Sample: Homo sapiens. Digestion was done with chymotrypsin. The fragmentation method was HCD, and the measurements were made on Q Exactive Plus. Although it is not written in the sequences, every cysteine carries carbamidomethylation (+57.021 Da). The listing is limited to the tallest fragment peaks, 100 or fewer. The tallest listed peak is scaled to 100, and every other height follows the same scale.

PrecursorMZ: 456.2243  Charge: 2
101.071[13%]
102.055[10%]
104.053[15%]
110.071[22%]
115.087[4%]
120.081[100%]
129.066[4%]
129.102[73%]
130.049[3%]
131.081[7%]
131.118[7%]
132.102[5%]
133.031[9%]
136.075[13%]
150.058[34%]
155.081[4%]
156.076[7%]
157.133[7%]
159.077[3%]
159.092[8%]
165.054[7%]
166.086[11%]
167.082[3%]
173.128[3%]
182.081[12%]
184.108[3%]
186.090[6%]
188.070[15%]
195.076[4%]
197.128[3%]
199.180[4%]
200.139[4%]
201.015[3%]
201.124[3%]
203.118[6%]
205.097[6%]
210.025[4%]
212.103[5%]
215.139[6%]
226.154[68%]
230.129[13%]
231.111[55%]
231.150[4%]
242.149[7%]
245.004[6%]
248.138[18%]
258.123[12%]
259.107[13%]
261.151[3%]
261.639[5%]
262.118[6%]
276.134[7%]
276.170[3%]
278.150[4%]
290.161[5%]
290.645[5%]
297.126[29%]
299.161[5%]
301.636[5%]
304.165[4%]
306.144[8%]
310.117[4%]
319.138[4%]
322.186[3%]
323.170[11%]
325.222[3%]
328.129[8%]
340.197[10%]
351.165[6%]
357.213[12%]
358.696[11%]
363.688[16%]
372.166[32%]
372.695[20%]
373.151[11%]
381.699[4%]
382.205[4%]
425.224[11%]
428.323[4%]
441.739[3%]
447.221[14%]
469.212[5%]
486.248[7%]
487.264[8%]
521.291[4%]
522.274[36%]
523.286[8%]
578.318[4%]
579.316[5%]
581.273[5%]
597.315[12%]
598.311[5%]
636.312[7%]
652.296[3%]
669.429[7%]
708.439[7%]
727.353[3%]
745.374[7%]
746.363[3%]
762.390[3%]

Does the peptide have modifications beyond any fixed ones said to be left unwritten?
Nope.

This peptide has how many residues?
7 residues in total.

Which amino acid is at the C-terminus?
Methionine, i.e. M.

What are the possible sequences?
QFNPKFM (near certain, 99%)

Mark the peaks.
m/z 101.07: a1+
m/z 104.05: Imm-M
m/z 120.08: Imm-F
m/z 150.06: y1+
m/z 248.14: a2+
m/z 258.12: b2-H2O+
m/z 259.11: b2-NH3+
m/z 261.64: y4++
m/z 276.13: b2+
m/z 297.13: y2+
m/z 299.16: b5-H2O++
m/z 340.20: internal NPK
m/z 372.17: b3-H2O+
m/z 372.70: b6-H2O++
m/z 373.15: b3-NH3+
m/z 381.70: b6++
m/z 425.22: y3+
m/z 447.22: prec-H2O++
m/z 469.21: b4-H2O+
m/z 487.26: internal FNPK
m/z 522.27: y4+
m/z 597.32: b5-H2O+
m/z 636.31: y5+
m/z 745.37: b6-NH3+
m/z 762.39: b6+

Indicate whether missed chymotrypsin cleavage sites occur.
Missed cleavages: 2; C-terminal to F2 and F6.

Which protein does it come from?
WD repeat-containing protein 82 (WDR82, Q6UXN9), residues 289 to 295.

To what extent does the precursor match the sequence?
Against the calculated m/z of 456.2258, the error is -3.4 ppm.

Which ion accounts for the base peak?
Peak at m/z 120.081, assigned Imm-F: the immonium ion of phenylalanine.